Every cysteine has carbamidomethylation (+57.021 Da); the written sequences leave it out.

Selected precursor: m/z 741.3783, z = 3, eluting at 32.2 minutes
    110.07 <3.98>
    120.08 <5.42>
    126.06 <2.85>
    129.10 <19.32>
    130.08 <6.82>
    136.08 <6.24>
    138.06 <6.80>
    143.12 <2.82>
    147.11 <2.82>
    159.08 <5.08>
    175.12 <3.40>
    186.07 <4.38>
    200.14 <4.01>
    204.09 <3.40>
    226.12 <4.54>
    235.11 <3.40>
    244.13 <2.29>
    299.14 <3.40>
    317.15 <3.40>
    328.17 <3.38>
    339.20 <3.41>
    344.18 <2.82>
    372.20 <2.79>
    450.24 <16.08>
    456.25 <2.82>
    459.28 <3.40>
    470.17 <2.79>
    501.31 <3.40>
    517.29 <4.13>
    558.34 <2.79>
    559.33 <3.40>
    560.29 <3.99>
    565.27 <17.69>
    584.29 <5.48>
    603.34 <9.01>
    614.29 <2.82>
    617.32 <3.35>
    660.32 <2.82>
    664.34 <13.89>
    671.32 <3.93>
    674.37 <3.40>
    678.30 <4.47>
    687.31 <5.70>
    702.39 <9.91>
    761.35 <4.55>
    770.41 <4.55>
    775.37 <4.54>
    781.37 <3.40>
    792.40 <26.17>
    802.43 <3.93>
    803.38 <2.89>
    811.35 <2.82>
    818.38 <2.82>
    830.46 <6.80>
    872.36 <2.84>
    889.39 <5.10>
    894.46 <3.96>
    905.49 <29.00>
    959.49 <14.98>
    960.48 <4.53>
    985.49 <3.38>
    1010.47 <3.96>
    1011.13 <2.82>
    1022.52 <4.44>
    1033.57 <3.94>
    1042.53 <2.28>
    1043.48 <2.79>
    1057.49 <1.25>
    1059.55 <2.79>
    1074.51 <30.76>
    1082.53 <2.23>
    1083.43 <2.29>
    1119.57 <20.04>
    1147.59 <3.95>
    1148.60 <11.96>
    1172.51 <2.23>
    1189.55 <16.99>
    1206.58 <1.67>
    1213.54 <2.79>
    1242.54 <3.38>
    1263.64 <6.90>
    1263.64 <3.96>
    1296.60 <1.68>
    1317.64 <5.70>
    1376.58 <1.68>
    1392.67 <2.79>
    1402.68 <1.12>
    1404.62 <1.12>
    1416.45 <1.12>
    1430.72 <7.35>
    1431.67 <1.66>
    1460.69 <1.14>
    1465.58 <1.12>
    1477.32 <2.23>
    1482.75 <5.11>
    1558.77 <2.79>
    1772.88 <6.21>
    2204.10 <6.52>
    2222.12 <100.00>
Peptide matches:
* RPTTFVQEDDKLQVDFQR (99%)
Formula: C97H152N28O32
Calculated monoisotopic mass: 2221.1127 Da
Intensity explained: 56%
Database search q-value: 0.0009
Species: Ornithodoros moubata
Neutral mass: 2221.113 Da
Order taken from the database: R1-T4, F5-V6
Peak identities:
120.08,imm(F)
175.12,y1
450.24,y3
456.25,b4
517.29,y8++
565.27,y4
664.34,y5
702.39,b6
775.37,y6-NH3
792.40,y6
830.46,b7
905.49,y7
959.49,b8
960.48,b16++
1033.57,y8
1057.49,b9-NH3
1074.51,b9
1148.60,y9
1172.51,b10-NH3
1189.55,b10
1263.64,y10
1317.64,b11
1392.67,y11
1430.72,b12
1558.77,b13
1772.88,b15
2222.12,prec

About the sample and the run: This sample is of Ornithodoros moubata origin. Conditions of this sample: material: saliva; time: adult. The peptides come from proteins digested with trypsin. The spectra were recorded on TripleTOF 6600.